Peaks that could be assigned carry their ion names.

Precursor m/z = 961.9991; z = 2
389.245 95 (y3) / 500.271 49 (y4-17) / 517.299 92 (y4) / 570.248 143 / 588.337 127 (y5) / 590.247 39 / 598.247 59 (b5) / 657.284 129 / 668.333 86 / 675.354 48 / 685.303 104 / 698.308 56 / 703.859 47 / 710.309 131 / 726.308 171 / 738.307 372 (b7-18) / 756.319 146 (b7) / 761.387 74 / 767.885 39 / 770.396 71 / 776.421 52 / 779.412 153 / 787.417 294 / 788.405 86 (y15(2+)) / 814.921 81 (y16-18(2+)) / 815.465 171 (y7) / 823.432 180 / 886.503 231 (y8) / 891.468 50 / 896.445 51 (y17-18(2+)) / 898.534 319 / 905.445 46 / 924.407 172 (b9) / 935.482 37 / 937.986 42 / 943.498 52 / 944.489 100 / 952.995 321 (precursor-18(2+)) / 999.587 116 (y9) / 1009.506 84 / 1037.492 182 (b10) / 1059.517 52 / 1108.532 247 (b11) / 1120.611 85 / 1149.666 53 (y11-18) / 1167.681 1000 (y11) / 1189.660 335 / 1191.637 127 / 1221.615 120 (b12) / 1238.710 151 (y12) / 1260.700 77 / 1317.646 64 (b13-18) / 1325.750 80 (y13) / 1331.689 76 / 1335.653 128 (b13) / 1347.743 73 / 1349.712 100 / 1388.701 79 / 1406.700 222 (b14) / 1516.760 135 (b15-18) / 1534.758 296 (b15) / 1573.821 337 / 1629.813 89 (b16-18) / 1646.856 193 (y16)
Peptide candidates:
- LYAPESAPALALNAQIEK plus an aluminium ion in place of three protons (+23.958 Da), site not determined (90%)

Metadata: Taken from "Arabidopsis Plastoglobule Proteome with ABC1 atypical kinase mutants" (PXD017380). The sample was prepared from Arabidopsis thaliana. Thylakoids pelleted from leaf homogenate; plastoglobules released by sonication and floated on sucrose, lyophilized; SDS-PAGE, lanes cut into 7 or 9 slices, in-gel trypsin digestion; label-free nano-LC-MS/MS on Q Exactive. The sample: strain: Col-0; time: 2.5 weeks growth; medium: soil, 16 hour photoperiod. Proteolysis: trypsin. The instrument in this experiment was Q Exactive.